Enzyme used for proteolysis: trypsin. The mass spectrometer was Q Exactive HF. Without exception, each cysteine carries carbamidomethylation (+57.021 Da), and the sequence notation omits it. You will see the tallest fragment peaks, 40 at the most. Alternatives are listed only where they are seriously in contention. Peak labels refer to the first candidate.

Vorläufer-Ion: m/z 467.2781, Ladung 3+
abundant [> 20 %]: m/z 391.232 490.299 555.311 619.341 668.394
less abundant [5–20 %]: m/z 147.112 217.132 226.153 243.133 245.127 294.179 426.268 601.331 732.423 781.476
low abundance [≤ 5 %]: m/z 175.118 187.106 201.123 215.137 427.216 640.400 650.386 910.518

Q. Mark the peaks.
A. 147.112: y1, 294.179: y2, 391.232: y3, 490.299: y4, 619.341: y5, 732.423: y6, 226.153: b2, 426.268: b4, 555.311: b5, 668.394: b6, 781.476: b7, 910.518: b8, 601.331: y5-H2O, 650.386: b6-H2O, 640.400: a6, 201.123: SI internal, 215.137: IE-CO internal, 217.132: PF-CO internal, 243.133: IE internal, 245.127: PF internal, 427.216: PSIE internal

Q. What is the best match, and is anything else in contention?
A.
#1 KPSIELLEVPFK, very high

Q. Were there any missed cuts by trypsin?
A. Zero missed sites.

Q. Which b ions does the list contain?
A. b2, b4, b5, b6, b7 and b8.

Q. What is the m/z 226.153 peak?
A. m/z 226.153: b2, the first 2 residues (KP), charge 1+.

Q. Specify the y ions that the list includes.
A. y1, y2, y3, y4, y5 and y6.